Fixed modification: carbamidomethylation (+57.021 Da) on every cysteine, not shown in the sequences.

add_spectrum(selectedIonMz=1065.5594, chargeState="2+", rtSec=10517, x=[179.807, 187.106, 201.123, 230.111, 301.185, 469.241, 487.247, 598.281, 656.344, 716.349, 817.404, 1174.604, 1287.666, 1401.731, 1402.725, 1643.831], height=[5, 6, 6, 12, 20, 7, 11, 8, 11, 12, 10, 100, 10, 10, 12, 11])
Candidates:
#1 SVTQAEINLPFITATQDGPK: 0.90
Modifications: none
Theoretical neutral mass: 2129.1004 Da
Neutral mass: 2129.104 Da
Peak annotations: b2 at 187.106 | internal VT at 201.123 | internal TQ at 230.111 | y3 at 301.185 | b5-H2O at 469.241 | b5 at 487.247 | b6-H2O at 598.281 | y7 at 716.349 | y8 at 817.404 | y11 at 1174.604 | y12 at 1287.666 | y13 at 1401.731 | y13 13C at 1402.725 | y15 at 1643.831

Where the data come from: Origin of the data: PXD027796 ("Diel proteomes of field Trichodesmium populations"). Peptides were generated by digestion with trypsin. Source instrument: Q Exactive HF.